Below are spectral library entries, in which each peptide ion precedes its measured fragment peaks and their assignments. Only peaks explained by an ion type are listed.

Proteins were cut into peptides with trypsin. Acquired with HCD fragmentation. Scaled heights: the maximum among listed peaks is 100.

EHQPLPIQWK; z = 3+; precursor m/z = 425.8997
101.071: 9 <Imm-Q>
129.102: 13 <y1-H2O>
130.086: 7 <y1-NH3>
147.113: 16 <y1>
183.149: 39 <internal PL-CO>
211.144: 22 <internal PL>
226.118: 6 <internal QP>
242.149: 9 <internal IQ>
249.098: 35 <b2-H2O>
266.124: 10 <internal HQ>
267.109: 45 <b2>
287.150: 9 <internal QW-CO>
315.145: 8 <internal QW>
316.165: 6 <y2-NH3>
333.192: 35 <y2>
339.203: 68 <internal QPL>
377.157: 55 <b3-H2O>
378.141: 9 <b3-NH3>
395.168: 100 <b3>
443.240: 28 <y3-H2O>
444.223: 33 <y3-NH3>
461.250: 18 <y3>
474.209: 9 <b4-H2O>
492.220: 16 <b4>
525.282: 9 <internal PIQW>
574.336: 19 <y4>
605.305: 9 <b5>
671.388: 75 <y5>
How sure: 0.99

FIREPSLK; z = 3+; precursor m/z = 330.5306
120.081: 100 <Imm-F>
129.103: 29 <y1-H2O>
130.087: 30 <y1-NH3>
147.113: 38 <y1>
233.165: 9 <a2>
260.197: 14 <y2>
270.194: 4 <internal IR>
347.229: 5 <y3>
365.217: 5 <y6++>
399.236: 7 <internal IRE>
421.759: 8 <y7++>
444.282: 5 <y4>
470.236: 7 <internal REPS>
How sure: 0.99

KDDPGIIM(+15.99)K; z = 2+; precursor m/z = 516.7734
129.103: 100 <y1-H2O>
130.087: 16 <y1-NH3>
147.113: 24 <y1>
226.119: 15 <b2-H2O>
230.150: 13 <y2-CH4SO>
294.149: 24 <y2>
342.130: 11 <b3-NH3>
359.157: 26 <b3>
610.393: 42 <y6-CH4SO>
626.315: 20 <b6>
674.391: 34 <y6>
840.443: 14 <y8-CH4SO>
How sure: 0.99